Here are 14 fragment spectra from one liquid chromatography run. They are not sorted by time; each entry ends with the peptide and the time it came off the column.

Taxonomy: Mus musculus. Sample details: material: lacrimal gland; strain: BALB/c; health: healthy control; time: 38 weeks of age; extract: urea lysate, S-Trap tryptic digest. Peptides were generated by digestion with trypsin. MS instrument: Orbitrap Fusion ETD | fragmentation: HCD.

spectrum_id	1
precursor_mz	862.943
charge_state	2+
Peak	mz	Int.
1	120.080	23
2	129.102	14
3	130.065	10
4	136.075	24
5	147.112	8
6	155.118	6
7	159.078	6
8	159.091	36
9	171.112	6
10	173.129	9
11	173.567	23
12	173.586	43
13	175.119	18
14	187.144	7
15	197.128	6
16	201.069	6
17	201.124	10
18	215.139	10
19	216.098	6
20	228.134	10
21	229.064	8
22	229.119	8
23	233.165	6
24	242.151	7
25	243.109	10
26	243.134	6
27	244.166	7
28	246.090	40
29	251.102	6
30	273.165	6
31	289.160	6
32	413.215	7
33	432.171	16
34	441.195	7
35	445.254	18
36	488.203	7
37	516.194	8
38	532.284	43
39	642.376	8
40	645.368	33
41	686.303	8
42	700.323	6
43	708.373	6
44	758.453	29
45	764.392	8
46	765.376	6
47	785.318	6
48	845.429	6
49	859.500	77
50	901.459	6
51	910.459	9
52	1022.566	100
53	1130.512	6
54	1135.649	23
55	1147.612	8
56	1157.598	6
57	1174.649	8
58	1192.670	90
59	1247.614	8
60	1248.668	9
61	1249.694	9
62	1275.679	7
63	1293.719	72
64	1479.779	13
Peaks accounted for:
175.119,y1 +R
289.160,y2 +N
445.254,y4 +GV
532.284,y5 +S
645.368,y6 +L
758.453,y7 +L
859.500,y8 +T
1022.566,y9 +Y
1135.649,y10 +L
1192.670,y11 +G
1293.719,y12 +T
246.090,b2 +MN
432.171,b3 +W
1174.649,y11-H2O
229.064,b2-NH3
516.194,b4-NH3
686.303,b6-NH3
159.078,int(TG)
171.112,int(GL)
173.129,int(LS-CO)
187.144,int(TL-CO)
197.128,int(TL-H2O)
201.124,int(LS)
215.139,int(TL)
136.075,imm Y
159.091,imm W
Candidates:
1. MNWTGLYTLLSGVNR [99%]
Elution time: 94.2 minutes

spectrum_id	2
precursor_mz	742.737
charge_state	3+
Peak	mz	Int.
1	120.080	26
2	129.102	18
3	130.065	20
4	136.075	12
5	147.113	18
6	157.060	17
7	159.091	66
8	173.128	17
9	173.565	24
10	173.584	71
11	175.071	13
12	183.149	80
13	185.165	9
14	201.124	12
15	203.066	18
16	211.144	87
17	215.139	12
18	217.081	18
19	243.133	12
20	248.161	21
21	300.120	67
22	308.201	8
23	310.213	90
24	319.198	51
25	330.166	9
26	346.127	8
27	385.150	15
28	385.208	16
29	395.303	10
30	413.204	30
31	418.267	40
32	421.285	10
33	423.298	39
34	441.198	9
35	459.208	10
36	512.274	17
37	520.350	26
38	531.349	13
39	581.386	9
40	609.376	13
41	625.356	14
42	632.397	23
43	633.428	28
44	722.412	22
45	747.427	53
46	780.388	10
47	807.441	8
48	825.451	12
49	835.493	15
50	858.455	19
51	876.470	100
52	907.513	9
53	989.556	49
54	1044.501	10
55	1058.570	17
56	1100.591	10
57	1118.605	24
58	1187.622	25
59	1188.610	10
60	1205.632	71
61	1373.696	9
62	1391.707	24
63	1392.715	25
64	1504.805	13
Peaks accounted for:
147.113,y1 +K
248.161,y2 +T
319.198,y3 +A
418.267,y4 +V
531.349,y5 +I
632.397,y6 +T
747.427,y7 +D
876.470,y8 +E
989.556,y9 +I
1118.605,y10 +E
1205.632,y11 +S
1391.707,y12 +W
1504.805,y13 +I
907.513,y16(2+) +PLV
203.066,b2 +SD
300.120,b3 +P
413.204,b4 +I
722.412,b7 +PLV
835.493,b8 +I
129.102,y1-H2O
201.124,y4-NH3(2+)
858.455,y8-H2O
1100.591,y10-H2O
1187.622,y11-H2O
1188.610,y11-NH3
1373.696,y12-H2O
175.071,a2
385.208,a4
183.149,int(PI-CO)
211.144,int(PI)
215.139,int(TI)
217.081,int(SE)
243.133,int(EI)
310.213,int(PLV)
330.166,int(SEI)
346.127,int(EDT)
421.285,int(PIPL)
423.298,int(IPLV)
459.208,int(SEIE)
520.350,int(PIPLV)
609.376,int(PLVIW)
159.091,imm W
1392.715,y12+i
Candidates:
1. SDPIPLVIWSEIEDTIVATK [99%]
Elution time: 118.6 minutes

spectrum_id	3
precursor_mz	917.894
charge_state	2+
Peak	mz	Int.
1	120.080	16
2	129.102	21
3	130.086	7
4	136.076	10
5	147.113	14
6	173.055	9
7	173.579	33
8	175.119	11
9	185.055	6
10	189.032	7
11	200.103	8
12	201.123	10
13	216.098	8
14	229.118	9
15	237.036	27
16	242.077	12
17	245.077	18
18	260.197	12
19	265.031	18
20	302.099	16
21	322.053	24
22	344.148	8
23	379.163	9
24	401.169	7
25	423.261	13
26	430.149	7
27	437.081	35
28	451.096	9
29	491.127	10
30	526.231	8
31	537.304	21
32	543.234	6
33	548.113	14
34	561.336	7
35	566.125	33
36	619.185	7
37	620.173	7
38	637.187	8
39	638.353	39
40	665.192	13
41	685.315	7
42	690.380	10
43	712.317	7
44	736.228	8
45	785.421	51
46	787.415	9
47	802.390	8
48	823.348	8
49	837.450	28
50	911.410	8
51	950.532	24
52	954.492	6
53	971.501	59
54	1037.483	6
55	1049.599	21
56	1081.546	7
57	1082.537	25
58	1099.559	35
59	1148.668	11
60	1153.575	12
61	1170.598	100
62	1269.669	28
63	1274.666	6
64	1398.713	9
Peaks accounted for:
147.113,y1 +K
260.197,y2 +L
423.261,y3 +Y
537.304,y4 +N
638.353,y5 +T
785.421,y6 +F
971.501,y7 +W
1099.559,y8 +Q
1170.598,y9 +A
1269.669,y10 +V
1398.713,y11 +E
265.031,b2 +DC(mmts)
322.053,b3 +G
437.081,b4 +D
566.125,b5 +E
665.192,b6 +V
736.228,b7 +A
129.102,y1-H2O
130.086,y1-NH3
1081.546,y8-H2O
1082.537,y8-NH3
1153.575,y9-NH3
548.113,b5-H2O
237.036,a2
173.055,int(GD)
200.103,int(AQ)
201.123,int(EV-CO)
216.098,int(TN)
229.118,int(EV)
245.077,int(DE)
302.099,int(GDE)
344.148,int(DEV)
379.163,int(TNY)
401.169,int(GDEV)
451.096,int(C(mmts)GDE)
526.231,int(FTNY)
120.080,imm F
136.076,imm Y
Candidates:
1. DC(mmts)GDEVAQWFTNYLK [99%]
Elution time: 108.5 minutes

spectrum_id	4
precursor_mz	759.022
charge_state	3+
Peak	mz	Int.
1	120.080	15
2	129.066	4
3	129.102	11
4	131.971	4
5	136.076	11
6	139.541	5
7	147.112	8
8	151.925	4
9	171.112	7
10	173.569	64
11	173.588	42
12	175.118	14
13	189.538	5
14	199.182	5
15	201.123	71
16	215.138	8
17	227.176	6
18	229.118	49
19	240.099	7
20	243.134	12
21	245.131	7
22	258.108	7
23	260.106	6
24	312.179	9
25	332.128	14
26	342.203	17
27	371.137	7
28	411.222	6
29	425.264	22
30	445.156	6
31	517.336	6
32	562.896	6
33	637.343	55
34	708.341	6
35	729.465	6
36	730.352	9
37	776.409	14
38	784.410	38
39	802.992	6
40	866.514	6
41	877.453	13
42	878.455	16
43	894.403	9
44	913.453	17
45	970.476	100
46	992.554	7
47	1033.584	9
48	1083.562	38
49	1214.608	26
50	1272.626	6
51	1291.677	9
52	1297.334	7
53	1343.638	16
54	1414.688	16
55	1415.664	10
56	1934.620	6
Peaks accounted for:
175.118,y1 +R
312.179,y2 +H
425.264,y3 +L
637.343,y5 +PD
784.410,y6 +F
913.453,y7 +E
970.476,y8 +G
1083.562,y9 +I
1214.608,y10 +M
1343.638,y11 +E
1414.688,y12 +A
229.118,b2 +DL
342.203,b3 +L
730.352,b6 +EQM
894.403,y15-NH3(2+)
201.123,a2
171.112,int(IG)
199.182,int(LL-CO)
215.138,int(LE-CO)
227.176,int(LL)
240.099,int(EQ-H2O)
243.134,int(LE)
245.131,int(MI)
258.108,int(EQ)
260.106,int(QM)
332.128,int(MAE)
120.080,imm F
Candidates:
1. DLLEQMMAEMIGEFPDLHR [99%]
Elution time: 113.9 minutes

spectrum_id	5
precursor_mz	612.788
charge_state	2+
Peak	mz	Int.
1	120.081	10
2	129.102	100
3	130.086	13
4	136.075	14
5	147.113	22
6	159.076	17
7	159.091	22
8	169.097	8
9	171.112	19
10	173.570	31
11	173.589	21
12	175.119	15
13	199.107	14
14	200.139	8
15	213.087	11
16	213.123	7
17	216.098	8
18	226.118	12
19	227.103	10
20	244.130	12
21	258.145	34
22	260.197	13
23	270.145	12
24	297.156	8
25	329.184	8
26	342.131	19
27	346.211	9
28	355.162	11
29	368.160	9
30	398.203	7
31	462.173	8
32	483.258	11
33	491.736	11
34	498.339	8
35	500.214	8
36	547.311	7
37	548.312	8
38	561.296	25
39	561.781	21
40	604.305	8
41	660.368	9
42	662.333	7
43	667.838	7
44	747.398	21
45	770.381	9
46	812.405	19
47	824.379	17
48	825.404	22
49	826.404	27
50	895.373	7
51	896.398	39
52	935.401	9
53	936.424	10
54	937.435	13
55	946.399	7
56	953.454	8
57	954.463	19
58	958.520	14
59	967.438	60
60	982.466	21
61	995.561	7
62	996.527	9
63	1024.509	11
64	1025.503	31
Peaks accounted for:
147.113,y1 +K
346.211,y3 +AQ
561.296,y5 +SQ
660.368,y6 +V
747.398,y7 +S
896.398,y8 +C(mmts)
967.438,y9 +A
159.076,b2 +TG
258.145,b3 +V
329.184,b4 +A
129.102,y1-H2O
130.086,y1-NH3
Candidates:
1. TGVAC(mmts)SVSQAQK [99%]
Apparently also in the isolation window: TPAQYDASELK/2 at m/z 611.80, with b2 199.107, y2 260.197, b3 270.145, b4 398.203, y5 547.311, y6 662.333, y7 825.404, y8 953.454
Elution time: 34.0 minutes

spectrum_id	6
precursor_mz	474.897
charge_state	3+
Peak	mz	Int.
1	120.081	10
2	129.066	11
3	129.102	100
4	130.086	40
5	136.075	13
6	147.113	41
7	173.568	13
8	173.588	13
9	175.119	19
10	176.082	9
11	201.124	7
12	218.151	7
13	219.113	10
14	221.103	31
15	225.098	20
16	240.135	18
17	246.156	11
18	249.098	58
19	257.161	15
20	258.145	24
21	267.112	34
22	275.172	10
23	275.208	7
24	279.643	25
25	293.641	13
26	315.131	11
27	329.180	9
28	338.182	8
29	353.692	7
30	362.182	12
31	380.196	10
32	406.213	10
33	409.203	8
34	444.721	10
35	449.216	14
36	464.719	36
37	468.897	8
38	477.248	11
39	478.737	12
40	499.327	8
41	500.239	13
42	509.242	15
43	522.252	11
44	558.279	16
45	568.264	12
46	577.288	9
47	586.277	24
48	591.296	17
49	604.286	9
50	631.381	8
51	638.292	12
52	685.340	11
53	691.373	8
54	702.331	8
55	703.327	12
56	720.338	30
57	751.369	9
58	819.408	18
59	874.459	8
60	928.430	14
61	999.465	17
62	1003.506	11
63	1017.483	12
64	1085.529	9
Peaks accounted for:
147.113,y1 +K
275.172,y2 +Q
406.213,y3 +M
477.248,y4 +A
591.296,y5 +N
720.338,y6 +E
819.408,y7 +V
478.737,y8(2+) +H
522.252,y9(2+) +S
267.112,b2 +EH
380.196,b3 +I
604.286,b5 +SH
1017.483,b9
509.242,b9(2+)
129.102,y1-H2O
130.086,y1-NH3
257.161,y2-H2O
258.145,y2-NH3
702.331,y6-H2O
249.098,b2-H2O
362.182,b3-H2O
449.216,b4-H2O
586.277,b5-H2O
293.641,b5-H2O(2+)
685.340,b6-H2O
928.430,b8-H2O
464.719,b8-H2O(2+)
999.465,b9-H2O
500.239,b9-H2O(2+)
468.897,precursor-H2O(3+)
201.124,int(IS)
225.098,int(SH)
315.131,int(ENA)
338.182,int(HIS)
Candidates:
1. EHISHVENAMQK [99%]
Elution time: 19.4 minutes

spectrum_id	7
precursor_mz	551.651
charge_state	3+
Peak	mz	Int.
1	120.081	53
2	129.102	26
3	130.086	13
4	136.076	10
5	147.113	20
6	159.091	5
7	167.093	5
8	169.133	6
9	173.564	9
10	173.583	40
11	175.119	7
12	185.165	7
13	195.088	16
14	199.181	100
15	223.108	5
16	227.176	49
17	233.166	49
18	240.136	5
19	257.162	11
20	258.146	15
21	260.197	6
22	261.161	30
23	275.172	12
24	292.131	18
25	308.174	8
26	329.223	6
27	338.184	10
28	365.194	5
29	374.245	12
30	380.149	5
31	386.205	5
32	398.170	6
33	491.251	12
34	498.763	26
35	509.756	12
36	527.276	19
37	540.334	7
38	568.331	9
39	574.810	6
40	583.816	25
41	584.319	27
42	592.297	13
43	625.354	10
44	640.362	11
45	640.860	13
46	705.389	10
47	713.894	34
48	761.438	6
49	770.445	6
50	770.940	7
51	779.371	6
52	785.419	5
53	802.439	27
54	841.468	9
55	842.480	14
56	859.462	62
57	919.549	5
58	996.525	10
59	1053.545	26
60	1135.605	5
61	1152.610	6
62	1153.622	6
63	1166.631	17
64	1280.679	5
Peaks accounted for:
147.113,y1 +K
275.172,y2 +Q
491.251,y4 +SE
592.297,y5 +T
705.389,y6 +L
802.439,y7 +P
859.462,y8 +G
996.525,y9 +H
498.763,y9(2+)
1053.545,y10 +G
527.276,y10(2+)
1166.631,y11 +L
583.816,y11(2+)
640.362,y12(2+) +I
713.894,y13(2+) +F
770.445,y14(2+) +L
227.176,b2 +LL
374.245,b3 +F
129.102,y1-H2O
130.086,y1-NH3
257.162,y2-H2O
258.146,y2-NH3
386.205,y3-H2O
785.419,y7-NH3
574.810,y11-H2O(2+)
761.438,y14-H2O(2+)
199.181,a2
167.093,int(GH-CO)
195.088,int(GH)
233.166,int(LF-CO)
261.161,int(LF)
308.174,int(LGH)
120.081,imm F
584.319,y11(2+)+i
640.860,y12(2+)+i
770.940,y14(2+)+i
Candidates:
1. LLFILGHGPLTSEQK [99%]
Elution time: 69.0 minutes

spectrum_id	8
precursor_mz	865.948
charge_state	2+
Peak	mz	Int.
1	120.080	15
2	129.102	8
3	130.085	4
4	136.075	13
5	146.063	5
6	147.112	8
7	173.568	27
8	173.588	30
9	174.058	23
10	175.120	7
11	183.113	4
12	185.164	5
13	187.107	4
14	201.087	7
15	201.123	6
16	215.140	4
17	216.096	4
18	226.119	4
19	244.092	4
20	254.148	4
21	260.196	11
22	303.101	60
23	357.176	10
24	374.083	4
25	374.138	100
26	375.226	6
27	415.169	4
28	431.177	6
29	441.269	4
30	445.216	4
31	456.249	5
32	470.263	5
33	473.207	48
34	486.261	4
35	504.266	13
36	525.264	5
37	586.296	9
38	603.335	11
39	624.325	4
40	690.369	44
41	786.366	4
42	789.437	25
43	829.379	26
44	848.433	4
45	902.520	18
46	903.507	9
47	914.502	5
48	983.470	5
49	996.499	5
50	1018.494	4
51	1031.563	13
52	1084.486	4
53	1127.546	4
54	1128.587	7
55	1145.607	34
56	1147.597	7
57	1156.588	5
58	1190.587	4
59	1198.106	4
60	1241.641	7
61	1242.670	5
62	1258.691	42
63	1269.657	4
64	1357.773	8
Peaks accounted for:
147.112,y1 +K
260.196,y2 +L
375.226,y3 +D
504.266,y4 +E
603.335,y5 +V
690.369,y6 +S
789.437,y7 +V
902.520,y8 +L
1031.563,y9 +E
1145.607,y10 +N
1258.691,y11 +L
174.058,b1 +(ac)-M
303.101,b2 +E
374.138,b3 +A
473.207,b4 +V
586.296,b5 +L
829.379,b7 +NE
129.102,y1-H2O
130.085,y1-NH3
486.261,y4-H2O
1128.587,y10-NH3
146.063,a1
445.216,a4
187.107,int(VS)
201.087,int(EA)
216.096,int(NE-CO)
244.092,int(NE)
357.176,int(LNE)
431.177,int(SVED)
456.249,int(VLNE)
470.263,int(LNEL)
Candidates:
1. (ac)-MEAVLNELVSVEDLK [99%]
Elution time: 120.6 minutes

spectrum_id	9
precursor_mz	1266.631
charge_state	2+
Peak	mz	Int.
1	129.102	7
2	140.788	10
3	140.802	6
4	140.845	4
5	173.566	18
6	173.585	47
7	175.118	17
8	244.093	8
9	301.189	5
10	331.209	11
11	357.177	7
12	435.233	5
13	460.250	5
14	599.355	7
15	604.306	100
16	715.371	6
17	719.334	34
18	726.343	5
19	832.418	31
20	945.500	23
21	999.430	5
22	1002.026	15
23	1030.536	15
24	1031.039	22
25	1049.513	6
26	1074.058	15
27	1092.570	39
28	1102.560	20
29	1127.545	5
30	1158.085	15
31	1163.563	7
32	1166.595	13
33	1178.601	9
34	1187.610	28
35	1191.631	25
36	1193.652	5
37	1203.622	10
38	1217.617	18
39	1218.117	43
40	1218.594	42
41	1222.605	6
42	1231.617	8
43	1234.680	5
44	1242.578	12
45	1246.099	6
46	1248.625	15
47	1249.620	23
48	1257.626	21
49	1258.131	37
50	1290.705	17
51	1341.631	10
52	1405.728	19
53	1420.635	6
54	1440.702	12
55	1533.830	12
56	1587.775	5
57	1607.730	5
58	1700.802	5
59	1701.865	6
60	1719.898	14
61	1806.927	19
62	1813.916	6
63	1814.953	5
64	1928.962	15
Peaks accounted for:
175.118,y1 +R
331.209,y3 +GV
460.250,y4 +E
604.306,y6 +GS
719.334,y7 +D
832.418,y8 +I
945.500,y9 +L
1092.570,y10 +F
1191.631,y11 +V
1290.705,y12 +V
1405.728,y13 +D
1533.830,y14 +K
1719.898,y16 +GE
1806.927,y17 +S
1002.026,y19(2+) +PV
1030.536,y20(2+) +G
1074.058,y21(2+) +S
1102.560,y22(2+) +G
1166.595,y23(2+) +Q
726.343,b8
999.430,b11 +SGE
1127.545,b12 +K
1242.578,b13 +D
1341.631,b14 +V
1440.702,b15 +V
1587.775,b16 +F
1813.916,b18 +LI
1928.962,b19 +D
1701.865,y16-H2O
1158.085,y23-NH3(2+)
1222.605,y24-NH3(2+)
1257.626,precursor-H2O(2+)
1258.131,precursor-NH3(2+)
1031.039,y20(2+)+i
Candidates:
1. AEQGSGPVSGEKDVVFLIDGSEGVR [99%]
Elution time: 68.0 minutes

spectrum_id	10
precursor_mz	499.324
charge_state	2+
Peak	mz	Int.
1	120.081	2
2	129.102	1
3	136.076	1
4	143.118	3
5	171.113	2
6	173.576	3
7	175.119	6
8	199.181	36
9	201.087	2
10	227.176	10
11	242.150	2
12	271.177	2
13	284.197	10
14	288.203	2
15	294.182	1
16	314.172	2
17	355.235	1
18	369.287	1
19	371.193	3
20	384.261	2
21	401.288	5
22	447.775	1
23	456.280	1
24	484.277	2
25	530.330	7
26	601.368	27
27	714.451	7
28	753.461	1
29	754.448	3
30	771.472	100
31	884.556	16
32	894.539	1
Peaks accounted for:
175.119,y1 +R
288.203,y2 +L
401.288,y3 +L
530.330,y4 +E
601.368,y5 +A
714.451,y6 +L
771.472,y7 +G
884.556,y8 +L
227.176,b2 +LL
284.197,b3 +G
271.177,y2-NH3
384.261,y3-NH3
753.461,y7-H2O
754.448,y7-NH3
199.181,a2
143.118,int(LG-CO)
171.113,int(LG)
201.087,int(AE)
242.150,int(GLA)
314.172,int(LAE)
355.235,int(LGLA)
371.193,int(GLAE)
Candidates:
1. LLGLAELLR [99%]
Elution time: 76.3 minutes

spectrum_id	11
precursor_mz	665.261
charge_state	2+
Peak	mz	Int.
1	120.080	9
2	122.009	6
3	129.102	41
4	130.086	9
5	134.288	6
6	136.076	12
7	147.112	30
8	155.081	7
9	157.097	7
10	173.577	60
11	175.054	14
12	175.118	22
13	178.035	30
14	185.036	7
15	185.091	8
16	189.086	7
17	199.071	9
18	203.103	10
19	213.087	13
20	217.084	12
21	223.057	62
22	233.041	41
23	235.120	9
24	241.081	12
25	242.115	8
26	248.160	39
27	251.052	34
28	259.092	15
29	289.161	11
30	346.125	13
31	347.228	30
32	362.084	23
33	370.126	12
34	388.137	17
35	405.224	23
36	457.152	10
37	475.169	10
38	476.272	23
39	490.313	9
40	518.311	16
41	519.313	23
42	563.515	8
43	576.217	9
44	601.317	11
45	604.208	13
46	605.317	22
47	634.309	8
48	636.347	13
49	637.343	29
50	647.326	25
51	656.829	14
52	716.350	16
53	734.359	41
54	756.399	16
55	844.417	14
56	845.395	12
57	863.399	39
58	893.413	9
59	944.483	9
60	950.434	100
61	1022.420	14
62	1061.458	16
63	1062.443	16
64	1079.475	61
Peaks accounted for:
147.112,y1 +K
248.160,y2 +T
347.228,y3 +V
476.272,y4 +E
605.317,y5 +E
734.359,y6 +E
863.399,y7 +E
950.434,y8 +S
1079.475,y9 +E
251.052,b2 +C(mmts)T
129.102,y1-H2O
130.086,y1-NH3
716.350,y6-H2O
845.395,y7-H2O
1061.458,y9-H2O
1062.443,y9-NH3
233.041,b2-H2O
362.084,b3-H2O
122.009,a1
223.057,a2
189.086,int(ES-CO)
199.071,int(ES-H2O)
217.084,int(ES)
241.081,int(EE-H2O)
259.092,int(EE)
346.125,int(ESE)
370.126,int(EEE-H2O)
388.137,int(EEE)
475.169,int(ESEE)
Candidates:
1. C(mmts)TESEEEEVTK [99%]
Elution time: 28.1 minutes

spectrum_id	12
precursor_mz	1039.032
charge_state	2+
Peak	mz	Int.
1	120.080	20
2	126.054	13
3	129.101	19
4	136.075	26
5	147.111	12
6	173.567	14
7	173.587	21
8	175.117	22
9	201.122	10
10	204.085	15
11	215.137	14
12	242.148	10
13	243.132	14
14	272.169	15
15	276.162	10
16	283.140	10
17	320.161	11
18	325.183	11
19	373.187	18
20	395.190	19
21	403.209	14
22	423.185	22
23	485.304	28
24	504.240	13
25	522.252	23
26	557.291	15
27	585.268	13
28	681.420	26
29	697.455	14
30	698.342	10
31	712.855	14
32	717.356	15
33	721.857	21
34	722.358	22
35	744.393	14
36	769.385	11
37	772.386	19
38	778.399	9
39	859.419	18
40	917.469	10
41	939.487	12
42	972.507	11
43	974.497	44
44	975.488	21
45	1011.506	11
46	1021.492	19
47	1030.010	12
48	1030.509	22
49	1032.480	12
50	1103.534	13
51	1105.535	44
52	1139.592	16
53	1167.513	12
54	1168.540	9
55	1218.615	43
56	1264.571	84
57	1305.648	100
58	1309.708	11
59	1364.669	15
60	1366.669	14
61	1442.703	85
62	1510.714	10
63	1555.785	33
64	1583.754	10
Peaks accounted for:
175.117,y1 +R
272.169,y2 +P
403.209,y3 +M
717.356,y6 +NSI
917.469,y8 +SI
974.497,y9 +G
1105.535,y10 +M
1218.615,y11 +L
1305.648,y12 +S
1442.703,y13 +H
721.857,y13(2+)
1555.785,y14 +I
778.399,y14(2+)
423.185,b4
522.252,b5 +V
772.386,b7 +IH
859.419,b8 +S
972.507,b9 +L
1103.534,b10 +M
712.855,y13-H2O(2+)
769.385,y14-H2O(2+)
504.240,b5-H2O
395.190,a4
744.393,a7
1030.010,precursor-H2O(2+)
1030.509,precursor-NH3(2+)
201.122,int(SL)
136.075,imm Y
722.358,y13(2+)+i
Candidates:
1. TTGYVIHSLMGSINSIMPR [99%]
Elution time: 79.7 minutes

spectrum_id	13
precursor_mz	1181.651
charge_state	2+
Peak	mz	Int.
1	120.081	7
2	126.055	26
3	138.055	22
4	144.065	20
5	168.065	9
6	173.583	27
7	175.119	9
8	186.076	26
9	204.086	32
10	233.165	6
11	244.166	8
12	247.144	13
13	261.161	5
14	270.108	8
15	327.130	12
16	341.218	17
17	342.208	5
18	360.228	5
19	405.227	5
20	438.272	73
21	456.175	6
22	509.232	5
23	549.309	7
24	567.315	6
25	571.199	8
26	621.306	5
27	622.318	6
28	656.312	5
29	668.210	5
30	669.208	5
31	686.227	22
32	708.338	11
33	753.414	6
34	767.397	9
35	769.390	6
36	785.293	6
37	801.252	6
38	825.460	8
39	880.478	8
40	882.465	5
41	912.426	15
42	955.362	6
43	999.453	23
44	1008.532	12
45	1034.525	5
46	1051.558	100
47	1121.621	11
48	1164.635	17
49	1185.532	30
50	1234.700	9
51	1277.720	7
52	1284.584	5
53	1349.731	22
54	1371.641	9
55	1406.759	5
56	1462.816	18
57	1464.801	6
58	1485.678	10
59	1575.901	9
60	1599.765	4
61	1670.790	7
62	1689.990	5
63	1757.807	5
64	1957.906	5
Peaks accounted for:
244.166,y2 +PK
341.218,y3 +P
438.272,y4 +P
567.315,y5 +E
767.397,y7 +AE
880.478,y8 +L
1008.532,y9 +Q
1121.621,y10 +L
1234.700,y11 +L
1349.731,y12 +D
1462.816,y13 +L
1575.901,y14 +L
261.161,b2 +FL
549.309,y5-H2O
769.390,b8-H2O
882.465,b9-H2O
1464.801,b14-H2O
233.165,a2
270.108,int(GPD)
327.130,int(GPDG)
120.081,imm F
Candidates:
1. FLGPDGSLLLDLLQLAEEPPPK [99%]
Elution time: 116.7 minutes

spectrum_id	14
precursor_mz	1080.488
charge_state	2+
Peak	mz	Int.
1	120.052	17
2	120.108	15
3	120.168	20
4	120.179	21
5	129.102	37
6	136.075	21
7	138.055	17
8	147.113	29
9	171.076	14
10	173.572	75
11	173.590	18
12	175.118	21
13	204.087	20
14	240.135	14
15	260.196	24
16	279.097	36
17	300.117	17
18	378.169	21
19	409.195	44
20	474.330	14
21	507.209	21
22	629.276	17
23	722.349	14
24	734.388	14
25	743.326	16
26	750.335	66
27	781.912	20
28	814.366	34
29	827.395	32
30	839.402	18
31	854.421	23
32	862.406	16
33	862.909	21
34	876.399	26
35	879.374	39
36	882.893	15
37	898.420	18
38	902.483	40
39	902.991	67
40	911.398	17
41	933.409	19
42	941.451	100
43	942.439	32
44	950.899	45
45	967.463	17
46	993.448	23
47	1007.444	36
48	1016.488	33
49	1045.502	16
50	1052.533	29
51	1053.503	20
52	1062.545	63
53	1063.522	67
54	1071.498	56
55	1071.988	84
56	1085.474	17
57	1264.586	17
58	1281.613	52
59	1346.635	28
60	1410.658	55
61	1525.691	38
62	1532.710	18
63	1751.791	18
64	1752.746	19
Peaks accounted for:
147.113,y1 +K
260.196,y2 +I
409.195,y3 +C(mmts)
629.276,y5 +GY
743.326,y6 +N
814.366,y7 +A
1085.474,y9 +RD
1281.613,y11 +PV
1410.658,y12 +E
1525.691,y13 +D
827.395,y14(2+) +K
941.451,y16(2+) +VE
279.097,b2 +YD
378.169,b3 +V
507.209,b4 +E
750.335,b6 +KD
879.374,b7 +E
1346.635,b11
1751.791,b15
876.399,b15(2+)
950.899,b16(2+) +C(mmts)
1007.444,b17(2+) +I
129.102,y1-H2O
1264.586,y11-NH3
1071.498,precursor-H2O(2+)
1071.988,precursor-NH3(2+)
136.075,imm Y
Candidates:
1. YDVEKDEPVRDANGYC(mmts)IK [99%]
Elution time: 48.5 minutes